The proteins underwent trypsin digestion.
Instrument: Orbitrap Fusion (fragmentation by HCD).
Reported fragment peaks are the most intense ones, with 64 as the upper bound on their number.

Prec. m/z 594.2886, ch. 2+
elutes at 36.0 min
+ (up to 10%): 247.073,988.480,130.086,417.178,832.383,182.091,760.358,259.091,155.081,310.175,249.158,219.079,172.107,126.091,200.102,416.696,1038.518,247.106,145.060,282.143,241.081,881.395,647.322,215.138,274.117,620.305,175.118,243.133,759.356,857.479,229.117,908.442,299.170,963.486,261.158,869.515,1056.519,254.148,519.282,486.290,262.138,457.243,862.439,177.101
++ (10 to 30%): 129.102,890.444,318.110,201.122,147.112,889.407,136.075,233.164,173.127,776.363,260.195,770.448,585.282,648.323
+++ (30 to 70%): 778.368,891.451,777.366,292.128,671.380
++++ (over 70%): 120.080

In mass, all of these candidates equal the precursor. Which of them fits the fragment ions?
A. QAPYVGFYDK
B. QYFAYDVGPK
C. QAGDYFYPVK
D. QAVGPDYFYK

(D)

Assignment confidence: 0.99
Peak annotations: 147.112: y1 +K; 310.175: y2 +Y; 457.243: y3 +F; 620.305: y4 +Y; 832.383: y6 +PD; 416.696: y6^2; 889.407: y7 +G; 988.480: y8 +V; 200.102: b2 +QA; 299.170: b3 +V; 129.102: y1-H2O; 130.086: y1-NH3; 182.091: b2-H2O; 282.143: b3-NH3; 172.107: a2; 585.282: parent-H2O^2; 254.148: internal VGP; 120.080: imm. F; 136.075: imm. Y